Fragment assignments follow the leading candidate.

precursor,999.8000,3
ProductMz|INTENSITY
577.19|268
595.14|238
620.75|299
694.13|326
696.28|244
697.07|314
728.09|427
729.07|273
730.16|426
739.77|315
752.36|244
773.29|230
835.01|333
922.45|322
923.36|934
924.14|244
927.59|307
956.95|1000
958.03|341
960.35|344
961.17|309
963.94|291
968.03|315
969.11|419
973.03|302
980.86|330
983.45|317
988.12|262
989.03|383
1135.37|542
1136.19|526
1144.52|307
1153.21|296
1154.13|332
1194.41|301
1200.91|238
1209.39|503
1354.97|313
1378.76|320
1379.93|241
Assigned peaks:
728.09	y5
1153.21	y9
577.19	y9 2+
620.75	y10 2+ +S
835.01	y14 2+
1200.91	y21 2+
923.36	b18 2+
1354.97	b25 2+
Candidates:
  VSNSPLISAVMTELEADSPVTQC[Carbamidomethyl]DYDR | low

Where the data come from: Untargeted LC-MS runs of samples labelled Opuntia (prickly pear cactus), in two groups coded E and EndoR that were acquired on different occasions. The proteins were cleaved with trypsin. The data were collected using CID fragmentation. Fragment masses are of low resolution, good to about 0.5 m/z.